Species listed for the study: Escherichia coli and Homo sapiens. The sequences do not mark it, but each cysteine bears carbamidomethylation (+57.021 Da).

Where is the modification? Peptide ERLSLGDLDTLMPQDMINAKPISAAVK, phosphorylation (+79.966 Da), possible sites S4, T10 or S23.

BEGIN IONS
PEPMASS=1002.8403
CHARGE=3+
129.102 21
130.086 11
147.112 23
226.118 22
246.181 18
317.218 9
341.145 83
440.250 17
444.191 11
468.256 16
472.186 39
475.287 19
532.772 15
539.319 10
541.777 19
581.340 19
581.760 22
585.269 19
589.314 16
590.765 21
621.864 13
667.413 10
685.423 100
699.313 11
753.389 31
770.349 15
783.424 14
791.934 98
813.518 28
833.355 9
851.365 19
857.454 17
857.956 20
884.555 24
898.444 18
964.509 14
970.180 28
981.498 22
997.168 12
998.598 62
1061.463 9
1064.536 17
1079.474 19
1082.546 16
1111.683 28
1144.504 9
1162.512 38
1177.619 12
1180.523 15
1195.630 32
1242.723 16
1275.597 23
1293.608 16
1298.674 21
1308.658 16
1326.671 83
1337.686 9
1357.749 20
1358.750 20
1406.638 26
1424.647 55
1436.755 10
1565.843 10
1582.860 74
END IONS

On the basis of b7 at 851.365 and b9 at 1079.474, the site that fits is S4, not T10. Agreement with y7 at 685.423, y15++ at 791.934 and y15 at 1582.860 is found for S4 but not for S23. The site is S4: ERLS[Phospho]LGDLDTLMPQDMINAKPISAAVK.

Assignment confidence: 0.99
Peak assignments: y1 = 147.112, y2 = 246.181, y3 = 317.218, y5 = 475.287, y7 = 685.423, y8 = 813.518, y9 = 884.555, y10 = 998.598, y11 = 1111.683, y12 = 1242.723, y12++ = 621.864, y13 = 1357.749, y15 = 1582.860, y15++ = 791.934, y16++ = 857.454, b7 = 851.365, b9 = 1079.474, b10 = 1180.523, b10++ = 590.765, b11 = 1293.608, b12 = 1424.647, y1-H2O = 129.102, y1-NH3 = 130.086, y7-H2O = 667.413, y15-NH3 = 1565.843, y15-NH3++ = 783.424, b4-H3PO4 = 468.256, b5-H3PO4 = 581.340, b7-H3PO4 = 753.389, b7-H2O = 833.355, b9-H3PO4 = 981.498, b9-H2O = 1061.463, b10-H3PO4 = 1082.546, b10-H2O = 1162.512, b10-H3PO4++ = 541.777, b10-H2O++ = 581.760, b11-H3PO4 = 1195.630, b11-H2O = 1275.597, b12-H3PO4 = 1326.671, b12-H2O = 1406.638, parent-H3PO4+++ = 970.180, parent-NH3+++ = 997.168, int(PQ) = 226.118, int(PQD) = 341.145, int(PISAA) = 440.250, int(MPQD) = 472.186, int(PISAAV) = 539.319, int(PQDMI) = 585.269, int(PQDMIN) = 699.313, y16++ isotope = 857.956, y13 isotope = 1358.750